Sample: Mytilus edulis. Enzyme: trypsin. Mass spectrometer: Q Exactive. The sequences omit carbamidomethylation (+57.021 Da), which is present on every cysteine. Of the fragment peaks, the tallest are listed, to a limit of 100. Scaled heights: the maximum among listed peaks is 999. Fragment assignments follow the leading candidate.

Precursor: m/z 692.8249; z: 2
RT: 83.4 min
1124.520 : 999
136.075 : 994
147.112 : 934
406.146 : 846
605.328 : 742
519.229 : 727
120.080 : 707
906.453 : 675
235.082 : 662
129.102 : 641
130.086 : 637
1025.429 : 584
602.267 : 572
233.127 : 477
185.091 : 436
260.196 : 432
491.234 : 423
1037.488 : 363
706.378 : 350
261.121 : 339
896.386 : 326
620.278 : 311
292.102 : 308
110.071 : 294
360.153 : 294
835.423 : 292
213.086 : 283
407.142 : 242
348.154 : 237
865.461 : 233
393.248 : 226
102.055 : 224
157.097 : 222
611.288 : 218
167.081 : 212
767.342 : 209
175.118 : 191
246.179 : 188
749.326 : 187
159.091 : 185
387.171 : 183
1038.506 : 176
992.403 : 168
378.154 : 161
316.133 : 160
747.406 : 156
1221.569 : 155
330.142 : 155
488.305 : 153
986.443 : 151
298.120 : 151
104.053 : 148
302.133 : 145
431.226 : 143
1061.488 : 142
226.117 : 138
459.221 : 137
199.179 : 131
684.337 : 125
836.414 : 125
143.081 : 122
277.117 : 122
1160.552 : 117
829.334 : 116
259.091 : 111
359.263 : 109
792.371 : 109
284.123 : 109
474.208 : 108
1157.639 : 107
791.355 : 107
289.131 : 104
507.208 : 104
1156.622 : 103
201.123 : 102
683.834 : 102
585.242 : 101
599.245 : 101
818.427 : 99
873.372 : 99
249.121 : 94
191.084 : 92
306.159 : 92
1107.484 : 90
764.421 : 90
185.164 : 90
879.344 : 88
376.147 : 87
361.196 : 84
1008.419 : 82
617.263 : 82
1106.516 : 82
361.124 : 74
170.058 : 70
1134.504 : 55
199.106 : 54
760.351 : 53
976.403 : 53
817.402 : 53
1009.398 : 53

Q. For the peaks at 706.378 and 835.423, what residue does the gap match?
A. Observed difference: 129.045. Matching residue: glutamate (E). Residue mass: 129.043.

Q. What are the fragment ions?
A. immonium E 102.055; immonium M 104.053; immonium F 120.080; y1-H2O 129.102; y1-NH3 130.086; immonium Y 136.075; y1 147.112; a2 233.127; y2 246.179; b2 261.121; AET-H2O internal 284.123; PSM-H2O internal 298.120; AET internal 302.133; PSM internal 316.133; b3-H2O 330.142; b3 348.154; PDF internal 360.153; PSMA internal 387.171; y3 393.248; PDFV internal 459.221; y5 605.328; y11++ 611.288; y6 706.378; y7-H2O 817.402; y7 835.423; y8 906.453; b9 992.403; y9 1037.488; y10-H2O 1106.516; y10-NH3 1107.484; y10 1124.520; y11 1221.569

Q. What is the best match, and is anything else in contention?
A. YPSMAETPDFVK
Estimated probability: 0.99
Other contenders: none

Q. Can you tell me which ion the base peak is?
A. Ion y10 is the peak at m/z 1124.520: the last 10 residues (SMAETPDFVK), charge 1+.

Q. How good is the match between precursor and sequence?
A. A theoretical m/z of 692.8263 puts the error at -2.0 ppm.

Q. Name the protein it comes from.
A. Uncharacterized protein (MEDL_57897, A0A8S3UKT8), residues 109 to 120 (other genes whose proteins hold it: 1).